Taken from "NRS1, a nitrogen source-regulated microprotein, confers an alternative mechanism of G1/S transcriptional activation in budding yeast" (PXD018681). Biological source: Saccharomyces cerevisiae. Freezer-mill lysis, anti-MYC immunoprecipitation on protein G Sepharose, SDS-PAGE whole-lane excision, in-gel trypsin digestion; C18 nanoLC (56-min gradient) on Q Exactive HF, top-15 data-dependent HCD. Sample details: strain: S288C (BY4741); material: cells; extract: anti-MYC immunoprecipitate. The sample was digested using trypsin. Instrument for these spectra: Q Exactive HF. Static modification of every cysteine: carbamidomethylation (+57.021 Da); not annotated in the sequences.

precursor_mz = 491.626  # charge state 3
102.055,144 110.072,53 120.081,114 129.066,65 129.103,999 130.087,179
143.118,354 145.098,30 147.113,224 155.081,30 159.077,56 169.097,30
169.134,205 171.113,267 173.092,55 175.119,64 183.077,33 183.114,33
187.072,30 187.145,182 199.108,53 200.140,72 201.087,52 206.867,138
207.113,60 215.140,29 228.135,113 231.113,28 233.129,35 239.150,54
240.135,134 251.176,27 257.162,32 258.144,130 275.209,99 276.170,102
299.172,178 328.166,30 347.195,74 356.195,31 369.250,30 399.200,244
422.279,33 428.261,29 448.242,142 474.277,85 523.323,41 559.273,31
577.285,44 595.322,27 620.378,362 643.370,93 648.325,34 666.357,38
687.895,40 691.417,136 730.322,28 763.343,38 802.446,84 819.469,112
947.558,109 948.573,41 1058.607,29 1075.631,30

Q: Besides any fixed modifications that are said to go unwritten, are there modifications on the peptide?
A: The answer is no.

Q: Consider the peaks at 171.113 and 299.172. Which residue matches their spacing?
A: Observed difference: 128.059. Matching residue: glutamine (Q). Residue mass: 128.059.

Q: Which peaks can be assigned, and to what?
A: 129.103 -> y1-H2O+, 620.378 -> y5+, 143.118 -> a2+, 171.113 -> b2+, 147.113 -> y1+, 130.087 -> y1-NH3+, 299.172 -> b3+, 691.417 -> y6+, 120.081 -> immonium F, 819.469 -> y7+, 947.558 -> y8+, 275.209 -> y2+, 643.370 -> y11-NH3++, 802.446 -> y7-NH3+, 523.323 -> y4+, 422.279 -> y3+, 356.195 -> internal-QVQ, 1075.631 -> y9+, 1058.607 -> y9-NH3+

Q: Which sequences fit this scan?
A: {"VAQVQKQAPTFKK": "99%"}

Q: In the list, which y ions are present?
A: y1, y2, y3, y4, y5, y6, y7, y8 and y9.

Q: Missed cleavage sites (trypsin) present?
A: n = 2; after K6 and K12.

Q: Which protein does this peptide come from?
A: Peroxiredoxin TSA1 (TSA1, P34760), residues 2 to 14.